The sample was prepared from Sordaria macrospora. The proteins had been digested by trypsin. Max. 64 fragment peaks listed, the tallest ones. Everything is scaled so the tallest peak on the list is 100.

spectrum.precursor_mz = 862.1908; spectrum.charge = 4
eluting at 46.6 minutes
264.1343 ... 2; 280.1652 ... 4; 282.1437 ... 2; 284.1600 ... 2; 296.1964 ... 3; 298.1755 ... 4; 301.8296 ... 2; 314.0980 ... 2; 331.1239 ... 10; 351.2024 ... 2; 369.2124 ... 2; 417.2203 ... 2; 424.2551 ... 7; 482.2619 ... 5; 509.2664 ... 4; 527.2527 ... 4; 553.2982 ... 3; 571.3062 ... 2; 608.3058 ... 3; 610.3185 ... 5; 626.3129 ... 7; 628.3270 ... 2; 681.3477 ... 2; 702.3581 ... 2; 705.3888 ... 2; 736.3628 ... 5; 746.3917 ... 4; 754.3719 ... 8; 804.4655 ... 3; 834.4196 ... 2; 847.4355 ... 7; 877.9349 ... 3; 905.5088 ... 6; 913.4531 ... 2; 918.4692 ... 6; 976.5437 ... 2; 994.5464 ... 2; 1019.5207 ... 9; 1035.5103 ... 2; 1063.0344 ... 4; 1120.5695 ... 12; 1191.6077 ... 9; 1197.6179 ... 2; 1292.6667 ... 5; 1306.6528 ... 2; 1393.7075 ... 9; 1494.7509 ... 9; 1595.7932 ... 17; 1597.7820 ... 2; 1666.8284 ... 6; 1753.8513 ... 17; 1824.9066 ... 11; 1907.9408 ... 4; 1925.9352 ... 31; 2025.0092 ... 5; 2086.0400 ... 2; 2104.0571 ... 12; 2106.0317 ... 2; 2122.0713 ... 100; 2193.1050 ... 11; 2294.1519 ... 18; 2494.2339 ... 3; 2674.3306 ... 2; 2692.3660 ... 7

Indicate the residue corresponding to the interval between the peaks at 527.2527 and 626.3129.
With a residue mass of 99.0684, valine (V) matches the gap of 99.0602.

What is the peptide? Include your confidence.
NDTPVVQPTTVTAPVTASATTTTATTATSNKNQR (almost certain, 99%)

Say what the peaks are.
280.17 internal-TPV-H2O; 296.20 internal-PVV; 298.18 internal-TPV; 314.10 b(3)-NH3; 331.12 b(3); 369.21 internal-VTAP; 417.22 y(3); 424.26 internal-PVVQ; 527.25 b(5); 571.31 internal-PTTVTA; 608.31 b(6)-H2O; 626.31 b(6); 736.36 b(7)-H2O; 746.39 y(6); 754.37 b(7); 847.44 y(7); 918.47 y(8); 1019.52 y(9); 1035.51 b(10)-H2O; 1120.57 y(10); 1191.61 y(11); 1292.67 y(12); 1306.65 b(13)-H2O; 1393.71 y(13); 1494.75 y(14); 1595.79 y(15); 1666.83 y(16); 1753.85 y(17); 1824.91 y(18); 1907.94 y(19)-H2O; 1925.94 y(19); 2025.01 y(20); 2104.06 y(21)-H2O; 2122.07 y(21); 2193.11 y(22); 2294.15 y(23); 2674.33 y(27)-H2O; 2692.37 y(27)

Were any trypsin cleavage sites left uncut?
1; cleavage was missed after K31.